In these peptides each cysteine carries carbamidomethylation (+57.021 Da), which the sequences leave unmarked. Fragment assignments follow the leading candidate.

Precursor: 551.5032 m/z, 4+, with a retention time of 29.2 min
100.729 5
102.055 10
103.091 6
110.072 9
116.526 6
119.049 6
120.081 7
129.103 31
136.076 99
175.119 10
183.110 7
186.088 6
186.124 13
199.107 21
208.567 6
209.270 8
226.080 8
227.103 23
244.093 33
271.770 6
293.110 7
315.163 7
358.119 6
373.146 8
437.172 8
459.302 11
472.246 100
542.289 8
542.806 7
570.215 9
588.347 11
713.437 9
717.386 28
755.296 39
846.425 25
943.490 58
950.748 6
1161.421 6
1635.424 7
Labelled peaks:
175.12  y1 +R
459.30  y4 +GKV
588.35  y5 +E
717.39  y6 +E
846.43  y7 +E
943.49  y8 +P
472.25  y8^2
315.16  y8^3
570.22  b5
755.30  b7 +NA
186.09  NA internal
186.12  GK internal
199.11  PE-CO internal
226.08  EN-H2O internal
227.10  PE internal
244.09  EN internal
102.06  imm. E
110.07  imm. H
136.08  imm. Y
Call: SSEHENAYENVPEEEGKVR
Estimated confidence: good, 90%
Other candidates: n/a
Modified residues: none | Elemental formula: C91H139N27O37 | Calculated monoisotopic mass: 2201.9825 Da | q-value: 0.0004 | Source protein: PDZK1-interacting protein 1 (PDZK1IP1, Q13113) | Location: 92-110 | Taxon: Homo sapiens | Measured neutral mass: 2201.984 Da

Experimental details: Source species: Homo sapiens. Recorded for this sample: run type: fraction series; material: kidney cortex biopsy, pooled; fraction: gel slice 22. The digestion used trypsin. Instrument: Q Exactive HF.